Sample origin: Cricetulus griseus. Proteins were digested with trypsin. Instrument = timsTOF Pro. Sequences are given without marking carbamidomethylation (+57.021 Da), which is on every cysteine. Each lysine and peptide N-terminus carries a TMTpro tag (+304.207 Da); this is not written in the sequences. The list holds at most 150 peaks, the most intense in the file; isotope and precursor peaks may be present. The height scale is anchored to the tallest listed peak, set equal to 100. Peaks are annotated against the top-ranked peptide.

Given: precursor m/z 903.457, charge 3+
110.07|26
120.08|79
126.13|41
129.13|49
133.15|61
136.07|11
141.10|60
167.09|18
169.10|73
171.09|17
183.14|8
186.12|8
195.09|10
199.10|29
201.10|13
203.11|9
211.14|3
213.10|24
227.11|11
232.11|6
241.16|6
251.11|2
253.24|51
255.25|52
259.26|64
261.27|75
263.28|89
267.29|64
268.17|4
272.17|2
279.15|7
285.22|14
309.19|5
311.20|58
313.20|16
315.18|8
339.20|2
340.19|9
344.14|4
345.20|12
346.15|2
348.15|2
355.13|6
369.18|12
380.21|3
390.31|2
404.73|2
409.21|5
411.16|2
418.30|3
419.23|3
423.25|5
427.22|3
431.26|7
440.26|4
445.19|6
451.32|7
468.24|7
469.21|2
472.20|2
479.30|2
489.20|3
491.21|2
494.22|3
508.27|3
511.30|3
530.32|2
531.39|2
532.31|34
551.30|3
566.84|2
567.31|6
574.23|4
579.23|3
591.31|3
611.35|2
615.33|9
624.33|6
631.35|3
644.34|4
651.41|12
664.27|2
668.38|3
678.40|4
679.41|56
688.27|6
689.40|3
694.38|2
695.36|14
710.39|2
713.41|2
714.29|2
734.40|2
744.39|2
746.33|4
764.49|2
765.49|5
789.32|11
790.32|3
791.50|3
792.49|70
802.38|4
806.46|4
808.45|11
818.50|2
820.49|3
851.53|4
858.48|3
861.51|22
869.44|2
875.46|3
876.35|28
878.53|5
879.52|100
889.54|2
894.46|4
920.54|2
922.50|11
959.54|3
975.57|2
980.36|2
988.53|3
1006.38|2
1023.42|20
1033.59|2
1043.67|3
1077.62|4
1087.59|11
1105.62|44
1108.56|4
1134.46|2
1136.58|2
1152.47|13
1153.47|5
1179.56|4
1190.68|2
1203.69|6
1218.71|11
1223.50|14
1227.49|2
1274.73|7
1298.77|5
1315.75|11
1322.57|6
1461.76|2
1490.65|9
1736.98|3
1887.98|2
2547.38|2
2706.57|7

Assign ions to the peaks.
y_2: 213.10
y_3: 344.14
y_4: 445.19
y_5: 574.23
y_6: 688.27
y_7: 789.32
y_8: 876.35
y_9: 1023.42
y_10: 1152.47
y_11: 1223.50
y_12: 1322.57
y_14: 1490.65
y_15^2+: 802.38
b_1: 418.30
b_3: 679.41
b_4: 792.49
b_5: 879.52
b_7: 1105.62
b_8: 1218.71
b_9: 1315.75
y_2-H2O: 195.09
y_9-NH3: 1006.38
y_10-H2O: 1134.46
b_5-H2O: 861.51
b_6-NH3: 959.54
a_3: 651.41
a_5: 851.53
internal PAV: 268.17
internal PAVA: 339.20
internal AEF: 348.15
internal LSPE: 427.22
internal PAVAE: 468.24
immonium H: 110.07
immonium F: 120.08
tag reporter: 126.13
tag reporter: 129.13
tag reporter: 133.15
y_7 isotope: 790.32
y_10 isotope: 1153.47

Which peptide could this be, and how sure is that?
LNFLSPELPAVAEFSTNETMGH
Estimated probability: 0.99

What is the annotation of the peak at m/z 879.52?
m/z 879.52 is assigned as b_5, that is, the first 5 residues (LNFLS), charge 1+.

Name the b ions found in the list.
b1, b3, b4, b5, b7, b8 and b9.